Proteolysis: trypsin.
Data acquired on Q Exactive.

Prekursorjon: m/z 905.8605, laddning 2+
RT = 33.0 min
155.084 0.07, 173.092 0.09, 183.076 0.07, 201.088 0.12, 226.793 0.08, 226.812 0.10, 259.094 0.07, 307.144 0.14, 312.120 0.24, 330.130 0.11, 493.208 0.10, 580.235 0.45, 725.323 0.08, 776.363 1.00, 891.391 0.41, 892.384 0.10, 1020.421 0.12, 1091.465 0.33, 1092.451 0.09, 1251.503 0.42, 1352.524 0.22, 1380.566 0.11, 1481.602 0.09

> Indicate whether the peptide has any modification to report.
Yes. On the peptide: carbamidomethylation on C6 and carbamidomethylation on C15.

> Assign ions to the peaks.
307.144 y2+ +C[Carbamidomethyl]K | 493.208 y4+ +GE | 580.235 y5+ +S | 776.363 y7+ +PV | 891.391 y8+ +D | 1020.421 y9+ +E | 1091.465 y10+ +A | 1251.503 y11+ +C[Carbamidomethyl] | 1352.524 y12+ +T | 1481.602 y13+ +E | 201.088 b2+ +EA | 330.130 b3+ +E | 183.076 b2-H2O+ | 312.120 b3-H2O+ | 173.092 a2+ | 259.094 int. EE

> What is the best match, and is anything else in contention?
#1 EAEETC[Carbamidomethyl]AEDPVSGEC[Carbamidomethyl]K | 99%

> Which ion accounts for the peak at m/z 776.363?
At m/z 776.363 the ion is y7+, which denotes the last 7 residues (PVSGECK), charge 1+.